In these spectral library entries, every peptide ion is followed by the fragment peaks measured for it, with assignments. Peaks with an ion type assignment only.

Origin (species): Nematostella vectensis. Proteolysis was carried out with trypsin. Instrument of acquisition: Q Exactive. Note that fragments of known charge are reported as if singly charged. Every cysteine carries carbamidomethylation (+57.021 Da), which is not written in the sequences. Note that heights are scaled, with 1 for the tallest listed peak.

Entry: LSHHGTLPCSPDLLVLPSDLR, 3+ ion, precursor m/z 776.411
BEGIN PEAKS
175.119/0.18 (y1)
185.165/0.13 (int LV-CO)
213.087/0.15 (int PD)
213.159/0.10 (int LV)
258.091/0.06 (int PC)
288.203/0.55 (y2)
294.161/0.07 (y5 2+)
300.120/0.09 (int SPD)
326.171/0.11 (int PDL)
345.123/0.07 (int PCS)
413.204/0.04 (int SPDL)
422.228/0.06 (b8 2+)
439.254/0.06 (int PDLL)
475.241/0.04 (b4)
557.201/0.12 (int PCSPD)
570.290/0.05 (y5-NH3)
587.315/1.00 (y5)
615.300/0.06 (b6-H2O)
633.312/0.11 (b6)
700.400/0.77 (y6)
718.400/0.05 (a7)
728.384/0.20 (b7-H2O)
746.392/0.42 (b7)
799.467/0.99 (y7)
912.556/0.39 (y8)
1003.484/0.10 (b9)
1025.640/0.11 (y9)
1072.497/0.19 (b10-H2O)
1090.511/0.21 (b10)
1140.659/0.04 (y10)
1237.714/0.21 (y11)
1302.588/0.76 (b12)
1324.744/0.05 (y12)
1397.662/0.09 (b13-H2O)
1415.671/0.73 (b13)
1500.757/0.10 (a14)
1510.744/0.12 (b14-H2O)
1528.756/0.57 (b14)
1627.829/0.26 (b15)
END PEAKS
How sure: very strong, 99%